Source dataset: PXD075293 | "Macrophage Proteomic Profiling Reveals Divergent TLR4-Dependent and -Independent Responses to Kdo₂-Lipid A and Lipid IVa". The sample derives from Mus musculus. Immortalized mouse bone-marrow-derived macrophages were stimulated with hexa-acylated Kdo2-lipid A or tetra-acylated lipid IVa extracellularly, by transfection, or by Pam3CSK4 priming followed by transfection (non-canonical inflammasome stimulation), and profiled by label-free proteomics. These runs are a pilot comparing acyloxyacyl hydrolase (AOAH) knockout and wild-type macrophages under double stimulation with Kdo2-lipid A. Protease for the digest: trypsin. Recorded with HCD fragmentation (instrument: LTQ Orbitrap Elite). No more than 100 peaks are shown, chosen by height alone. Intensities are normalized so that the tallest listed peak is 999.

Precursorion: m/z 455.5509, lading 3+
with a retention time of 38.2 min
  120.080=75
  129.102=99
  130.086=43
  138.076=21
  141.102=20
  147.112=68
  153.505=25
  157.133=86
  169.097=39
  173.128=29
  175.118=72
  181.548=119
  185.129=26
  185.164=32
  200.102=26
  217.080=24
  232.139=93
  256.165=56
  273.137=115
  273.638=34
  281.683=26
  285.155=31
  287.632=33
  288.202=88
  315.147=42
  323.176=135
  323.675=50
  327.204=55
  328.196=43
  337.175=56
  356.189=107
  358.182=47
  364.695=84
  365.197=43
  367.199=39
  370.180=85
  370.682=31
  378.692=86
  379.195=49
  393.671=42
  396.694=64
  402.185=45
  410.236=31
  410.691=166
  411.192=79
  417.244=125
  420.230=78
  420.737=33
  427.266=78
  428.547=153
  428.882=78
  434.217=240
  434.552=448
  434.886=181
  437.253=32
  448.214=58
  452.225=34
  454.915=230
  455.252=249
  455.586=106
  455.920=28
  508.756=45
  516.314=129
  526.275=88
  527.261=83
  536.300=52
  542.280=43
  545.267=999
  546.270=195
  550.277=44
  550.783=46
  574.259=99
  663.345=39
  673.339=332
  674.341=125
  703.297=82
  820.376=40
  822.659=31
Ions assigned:
ion	m/z
y1	175.118
y2	232.139
y4	448.214
y5	545.267
y5++	273.137
b3	358.182
b5	526.275
b6	673.339
b6++	337.175
b7	820.376
b7++	410.691
y5-H2O	527.261
prec-CH4SO+++	434.217
F immonium	120.080
y5++ M+1	273.638
b7++ M+1	411.192
y5 M+1	546.270
b6 M+1	674.341
Best candidate: SNRPAFM[Oxidation]PSEGR, 99%
Theoretical neutral mass: 1363.6303 Da; Intensity explained: 40%; Bond coverage: 7 of 11; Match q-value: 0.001; Specificity: one end was not made by the enzyme; Order not fixed by the main ion series: S1-R3, P4-A5, S9-E10